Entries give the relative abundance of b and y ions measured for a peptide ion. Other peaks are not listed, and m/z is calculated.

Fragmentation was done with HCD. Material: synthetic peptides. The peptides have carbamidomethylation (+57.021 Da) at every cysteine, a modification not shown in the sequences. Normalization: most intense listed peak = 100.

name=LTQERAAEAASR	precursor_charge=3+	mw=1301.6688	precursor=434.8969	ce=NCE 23
#mass/charge	Abundance %	Annotation
175.119	1	y1
202.616	1	y4 2+
215.139	16	b2
262.151	2	y2
267.138	1	y5 2+
314.674	1	b5 2+
333.188	4	y3
350.193	1	b6 2+
385.711	2	b7 2+
404.225	7	y4
416.225	3	y8 2+
450.233	4	b8 2+
472.240	1	b4
480.746	14	y9 2+
485.751	1	b9 2+
533.268	6	y5
544.776	100	y10 2+
564.786	1	b11 2+
595.300	71	y11 2+
604.305	2	y6
675.342	1	y7
699.378	1	b6
770.416	1	b7
899.458	1	b8
//

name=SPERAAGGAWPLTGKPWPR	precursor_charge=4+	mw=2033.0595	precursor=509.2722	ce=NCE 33
#mass/charge	Abundance %	Annotation
175.119	4	y1
185.092	4	b2
271.140	2	b5 2+
272.172	8	y2
278.156	7	y4 2+
306.659	2	b6 2+
342.203	3	y5 2+
351.206	31	y9 3+
363.680	2	b8 2+
370.714	4	y6 2+
399.199	4	b9 2+
421.238	24	y7 2+
458.251	7	y3
470.236	5	b4
477.780	24	y8 2+
492.238	7	b10 2+
526.306	100	y9 2+
541.273	3	b5
555.304	80	y4
612.310	5	b6
617.332	8	y17 3+
619.346	7	y10 2+
649.683	6	y18 3+
669.331	4	b7
683.399	7	y5
726.353	17	b8
740.420	25	y6
797.390	75	b9
841.468	45	y7
954.552	11	y8
983.469	14	b10
1051.605	12	y9
//

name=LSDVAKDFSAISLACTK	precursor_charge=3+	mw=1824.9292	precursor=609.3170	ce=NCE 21
#mass/charge	Abundance %	Annotation
147.113	5	y1
201.123	16	b2
296.660	2	y5 2+
316.150	5	b3
340.176	12	y6 2+
396.718	20	y7 2+
408.191	8	y3
415.219	4	b4
438.727	2	b8 2+
479.228	38	y4
482.243	3	b9 2+
486.256	5	b5
517.761	16	b10 2+
574.303	22	b11 2+
592.312	31	y5
617.819	17	b12 2+
670.848	3	y12 2+
679.344	100	y6
706.366	12	y13 2+
709.880	3	b14 2+
729.378	3	b7
755.900	6	y14 2+
792.428	21	y7
813.414	24	y15 2+
856.930	16	y16 2+
863.466	5	y8
876.446	3	b8
963.478	5	b9
1034.515	42	b10
1147.599	4	b11
//

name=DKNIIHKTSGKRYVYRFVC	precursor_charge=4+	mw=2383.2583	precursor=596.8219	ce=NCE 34
#mass/charge	Abundance %	Annotation
179.048	89	y1
241.138	1	b6 3+
244.129	27	b2
278.117	6	y2
358.172	13	b3
361.203	6	b6 2+
408.235	2	b11 3+
425.251	10	b7 2+
460.269	1	b12 3+
471.256	16	b4
475.775	2	b8 2+
512.598	2	y12 3+
519.291	3	b9 2+
555.296	14	y13 3+
581.286	4	y4
581.795	3	y8 2+
584.340	8	b5
600.982	54	y14 3+
638.677	19	y15 3+
645.842	3	y9 2+
674.353	8	y10 2+
676.372	15	y16 3+
714.386	52	y17 3+
717.869	41	y11 2+
721.399	6	b6
744.350	4	y5
757.084	3	y18 3+
768.393	100	y12 2+
832.440	64	y13 2+
843.418	3	y6
900.970	36	y14 2+
902.497	6	b15 2+
957.512	17	y15 2+
1006.482	4	y7
1014.054	2	y16 2+
//

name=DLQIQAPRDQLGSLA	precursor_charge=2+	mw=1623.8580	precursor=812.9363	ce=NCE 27
#mass/charge	Abundance %	Annotation
203.139	16	y2
229.118	24	b2
290.171	3	y3
347.193	5	y4
357.177	100	b3
460.277	3	y5
470.261	33	b4
578.309	1	y11 2+
583.302	6	b10 2+
598.320	11	b5
634.852	2	y12 2+
639.844	6	b11 2+
668.354	8	b12 2+
669.357	26	b6
698.881	3	y13 2+
703.362	8	y7
711.870	11	b13 2+
755.423	2	y14 2+
768.412	8	b14 2+
859.463	2	y8
922.510	3	b8
956.516	65	y9
1027.553	47	y10
1037.537	4	b9
1155.612	40	y11
1165.596	8	b10
1268.696	19	y12
1278.680	10	b11
1335.702	4	b12
1396.754	1	y13
1422.734	5	b13
//

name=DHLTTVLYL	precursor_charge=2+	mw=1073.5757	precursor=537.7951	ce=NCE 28
#mass/charge	Abundance %	Annotation
132.102	28	y1
253.093	7	b2
295.165	73	y2
334.174	1	b6 2+
366.177	13	b3
390.716	3	b7 2+
408.249	2	y3
467.225	9	b4
472.248	1	b8 2+
568.273	14	b5
667.341	65	b6
780.425	100	b7
943.488	13	b8
//

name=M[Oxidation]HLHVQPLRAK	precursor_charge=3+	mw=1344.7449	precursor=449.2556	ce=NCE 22
#mass/charge	Abundance %	Annotation
147.113	3	y1
268.126	3	b4 2+
285.102	10	b2
292.698	18	y5 2+
317.660	7	b5 2+
356.727	5	y6 2+
374.251	1	y3
381.689	83	b6 2+
398.186	5	b3
406.261	17	y7 2+
474.791	11	y8 2+
487.335	3	y4
531.333	32	y9 2+
535.245	25	b4
584.388	100	y5
634.313	19	b5
712.446	9	y6
762.372	6	b6
811.515	2	y7
//

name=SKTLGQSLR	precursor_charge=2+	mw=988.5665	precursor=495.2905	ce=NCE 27
#mass/charge	Abundance %	Annotation
175.119	5	y1
216.134	49	b2
317.182	11	b3
375.235	4	y3
430.266	7	b4
451.775	9	y8 2+
487.287	1	b5
503.294	5	y4
560.315	36	y5
673.399	36	y6
774.447	100	y7
815.462	1	b8
//

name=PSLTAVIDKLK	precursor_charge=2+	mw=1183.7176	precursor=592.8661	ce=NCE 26
#mass/charge	Abundance %	Annotation
147.113	22	y1
185.092	51	b2
260.197	13	y2
298.176	34	b3
388.292	33	y3
399.224	32	b4
444.282	5	y8 2+
470.261	25	b5
500.824	33	y9 2+
503.319	17	y4
519.813	8	b10 2+
544.340	40	y10 2+
569.329	30	b6
616.403	43	y5
682.413	8	b7
715.471	60	y6
786.508	68	y7
797.440	24	b8
887.556	100	y8
925.535	11	b9
1000.640	49	y9
1038.619	24	b10
1087.672	45	y10
//

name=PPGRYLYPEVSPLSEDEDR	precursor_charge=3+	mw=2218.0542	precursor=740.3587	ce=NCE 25
#mass/charge	Abundance %	Annotation
175.119	14	y1
342.695	5	b6 2+
419.188	7	y3
424.227	22	b7 2+
472.753	10	b8 2+
480.717	78	y8 2+
524.233	37	y9 2+
537.274	81	b9 2+
586.809	62	b10 2+
630.325	76	b11 2+
678.851	10	b12 2+
684.383	7	b6
686.815	23	y12 2+
735.393	6	b13 2+
750.290	33	y6
847.446	39	b7
863.374	20	y7
960.427	100	y8
1012.982	10	y17 2+
1047.459	55	y9
1061.508	56	y18 2+
1073.542	18	b9
1146.527	17	y10
1172.610	22	b10
1259.642	17	b11
1275.570	9	y11
//

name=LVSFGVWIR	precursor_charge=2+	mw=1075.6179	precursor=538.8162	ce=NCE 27
#mass/charge	Abundance %	Annotation
175.119	3	y1
213.160	23	b2
288.203	1	y2
300.192	5	b3
389.224	1	y6 2+
432.740	1	y7 2+
447.260	1	b4
474.282	7	y3
482.274	1	y8 2+
504.282	1	b5
573.351	3	y4
603.350	1	b6
630.372	20	y5
777.441	12	y6
864.473	100	y7
963.541	6	y8
//